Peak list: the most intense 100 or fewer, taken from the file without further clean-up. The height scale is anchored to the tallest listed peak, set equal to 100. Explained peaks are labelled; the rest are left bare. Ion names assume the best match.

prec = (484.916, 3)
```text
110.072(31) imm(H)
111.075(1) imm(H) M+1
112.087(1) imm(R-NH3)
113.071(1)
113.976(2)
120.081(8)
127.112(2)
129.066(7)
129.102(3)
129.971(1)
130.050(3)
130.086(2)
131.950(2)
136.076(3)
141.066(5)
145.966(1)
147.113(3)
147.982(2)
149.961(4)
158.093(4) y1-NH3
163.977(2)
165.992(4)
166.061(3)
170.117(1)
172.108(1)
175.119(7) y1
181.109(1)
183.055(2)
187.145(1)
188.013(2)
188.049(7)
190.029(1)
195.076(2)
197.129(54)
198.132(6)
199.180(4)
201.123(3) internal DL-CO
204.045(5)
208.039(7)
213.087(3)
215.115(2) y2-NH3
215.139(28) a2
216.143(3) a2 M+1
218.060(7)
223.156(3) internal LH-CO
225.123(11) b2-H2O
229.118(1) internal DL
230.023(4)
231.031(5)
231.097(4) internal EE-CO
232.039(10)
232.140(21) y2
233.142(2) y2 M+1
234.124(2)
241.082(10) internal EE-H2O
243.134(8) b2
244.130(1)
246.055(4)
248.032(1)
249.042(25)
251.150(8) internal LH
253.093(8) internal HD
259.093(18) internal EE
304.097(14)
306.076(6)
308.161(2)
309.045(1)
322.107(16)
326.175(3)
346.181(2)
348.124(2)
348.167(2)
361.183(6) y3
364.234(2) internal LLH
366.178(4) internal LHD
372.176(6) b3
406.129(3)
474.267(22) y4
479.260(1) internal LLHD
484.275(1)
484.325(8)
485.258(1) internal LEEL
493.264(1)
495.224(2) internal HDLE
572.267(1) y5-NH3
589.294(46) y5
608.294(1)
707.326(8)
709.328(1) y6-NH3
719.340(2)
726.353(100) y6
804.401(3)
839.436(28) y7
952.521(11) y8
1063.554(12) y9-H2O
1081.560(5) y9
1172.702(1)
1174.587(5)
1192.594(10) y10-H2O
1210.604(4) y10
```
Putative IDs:
* ELEELLHDLEGR - almost certain, 99%
Molecular formula: C62H101N17O23
Calculated mass: 1451.7256 Da
Share of listed intensity explained: 60%
Cleavages seen: 10 of 11
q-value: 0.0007
Peptide ends: one end was not made by the enzyme

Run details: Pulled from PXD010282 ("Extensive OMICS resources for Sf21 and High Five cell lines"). The study's record names Spodoptera frugiperda and Trichoplusia ni. Conditions of this sample: strain: Sf21; material: cells; extract: tryptic peptides, high pH reversed-phase prefractionated; method: MaxQuant Andromeda peak list, HCD FTMS. For digestion, trypsin was used. Fragment peaks have been charge-reduced to 1+ wherever their charge could be determined.